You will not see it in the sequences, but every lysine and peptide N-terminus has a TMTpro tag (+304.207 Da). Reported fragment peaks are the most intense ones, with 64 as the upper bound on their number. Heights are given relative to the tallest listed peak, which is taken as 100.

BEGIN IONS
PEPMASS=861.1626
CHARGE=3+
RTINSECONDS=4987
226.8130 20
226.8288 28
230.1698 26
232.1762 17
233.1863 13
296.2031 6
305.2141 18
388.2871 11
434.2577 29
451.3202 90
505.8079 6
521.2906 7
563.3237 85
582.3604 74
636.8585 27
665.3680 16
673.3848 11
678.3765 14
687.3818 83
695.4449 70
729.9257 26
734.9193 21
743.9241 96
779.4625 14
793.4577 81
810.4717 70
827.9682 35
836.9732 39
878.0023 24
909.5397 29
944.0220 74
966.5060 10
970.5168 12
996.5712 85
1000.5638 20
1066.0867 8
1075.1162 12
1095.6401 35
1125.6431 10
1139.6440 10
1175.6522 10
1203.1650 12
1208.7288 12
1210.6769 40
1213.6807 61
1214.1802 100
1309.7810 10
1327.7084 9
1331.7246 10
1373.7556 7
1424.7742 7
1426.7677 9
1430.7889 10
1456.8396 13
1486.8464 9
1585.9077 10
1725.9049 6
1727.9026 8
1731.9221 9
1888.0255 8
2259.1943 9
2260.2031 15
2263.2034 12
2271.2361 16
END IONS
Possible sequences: {"ESGKDFTLVSVDLMK": "99%"}
PTMs: only the fixed ones
Matched intensity: 67%
Cleavages seen: 13 of 14
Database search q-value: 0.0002
Order not shown by the fragments: G3-K4
Peak labels:
mz,ion
305.2141,intact tag
434.2577,b1
451.3202,y1
505.8079,b4^2
521.2906,b2
563.3237,b5^2
582.3604,y2
636.8585,b6^2
678.3765,b7-H2O^2
687.3818,b7^2
695.4449,y3
734.9193,b8-H2O^2
743.9241,b8^2
793.4577,b9^2
810.4717,y4
827.9682,b10-H2O^2
836.9732,b10^2
878.0023,b11-NH3^2
909.5397,y5
944.0220,b12^2
996.5712,y6
1000.5638,b13^2
1066.0867,b14^2
1095.6401,y7
1125.6431,b5
1208.7288,y8
1309.7810,y9
1373.7556,b7
1456.8396,y10
1486.8464,b8
1585.9077,b9

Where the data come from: Protease: trypsin. These spectra were measured on Orbitrap Fusion Lumos.